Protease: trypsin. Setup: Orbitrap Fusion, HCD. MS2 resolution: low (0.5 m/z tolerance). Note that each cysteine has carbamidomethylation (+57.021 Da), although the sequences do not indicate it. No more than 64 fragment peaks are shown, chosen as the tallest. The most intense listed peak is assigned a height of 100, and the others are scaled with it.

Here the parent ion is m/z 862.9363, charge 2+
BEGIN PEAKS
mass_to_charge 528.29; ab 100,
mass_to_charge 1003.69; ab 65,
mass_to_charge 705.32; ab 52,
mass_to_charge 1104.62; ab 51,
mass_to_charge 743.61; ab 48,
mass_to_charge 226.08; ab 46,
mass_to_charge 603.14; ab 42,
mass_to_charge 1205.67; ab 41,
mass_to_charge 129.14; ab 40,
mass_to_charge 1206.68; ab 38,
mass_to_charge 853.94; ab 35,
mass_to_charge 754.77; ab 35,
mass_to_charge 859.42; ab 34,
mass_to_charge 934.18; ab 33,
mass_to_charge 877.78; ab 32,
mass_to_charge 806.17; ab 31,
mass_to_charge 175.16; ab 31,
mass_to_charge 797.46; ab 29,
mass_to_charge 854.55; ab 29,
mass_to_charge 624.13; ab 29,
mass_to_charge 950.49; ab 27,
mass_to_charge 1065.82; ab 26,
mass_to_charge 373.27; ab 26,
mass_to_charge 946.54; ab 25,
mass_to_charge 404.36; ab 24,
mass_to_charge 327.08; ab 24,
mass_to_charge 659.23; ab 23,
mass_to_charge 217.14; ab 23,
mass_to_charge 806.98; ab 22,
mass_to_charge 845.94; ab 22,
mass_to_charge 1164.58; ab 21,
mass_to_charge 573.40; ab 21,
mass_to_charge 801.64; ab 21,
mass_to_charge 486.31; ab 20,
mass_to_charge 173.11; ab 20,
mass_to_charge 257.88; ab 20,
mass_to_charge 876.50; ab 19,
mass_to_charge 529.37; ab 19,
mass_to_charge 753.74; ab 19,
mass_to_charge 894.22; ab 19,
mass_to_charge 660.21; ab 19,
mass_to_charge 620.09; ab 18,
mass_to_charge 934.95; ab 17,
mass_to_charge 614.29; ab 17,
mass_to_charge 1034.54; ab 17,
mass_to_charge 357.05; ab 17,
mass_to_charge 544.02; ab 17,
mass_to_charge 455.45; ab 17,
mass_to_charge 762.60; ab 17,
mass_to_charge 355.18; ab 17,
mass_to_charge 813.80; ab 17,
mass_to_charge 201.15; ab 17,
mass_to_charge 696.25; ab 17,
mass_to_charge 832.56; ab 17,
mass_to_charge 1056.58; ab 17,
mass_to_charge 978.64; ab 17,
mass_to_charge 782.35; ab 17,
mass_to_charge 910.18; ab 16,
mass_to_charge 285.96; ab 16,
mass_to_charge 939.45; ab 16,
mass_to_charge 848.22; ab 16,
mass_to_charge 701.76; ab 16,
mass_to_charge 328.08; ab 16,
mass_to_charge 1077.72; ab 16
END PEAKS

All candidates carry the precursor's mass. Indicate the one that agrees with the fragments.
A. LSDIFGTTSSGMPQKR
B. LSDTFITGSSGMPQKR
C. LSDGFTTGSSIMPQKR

C, that is, LSDGFTTGSSIMPQKR. b and y ions matched in the spectrum: 7 for A, 7 for B and 14 for C.

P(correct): 99%
Interpreted peaks: 173.11 a2, 175.16 y1, 201.15 b2, 355.18 b4-H2O, 373.27 b4, 528.29 y4, 529.37 y4 iso1, 705.32 y13²⁺, 853.94 prec-H2O²⁺, 859.42 y7, 946.54 y8, 1003.69 y9, 1104.62 y10, 1205.67 y11, 1206.68 y11 iso1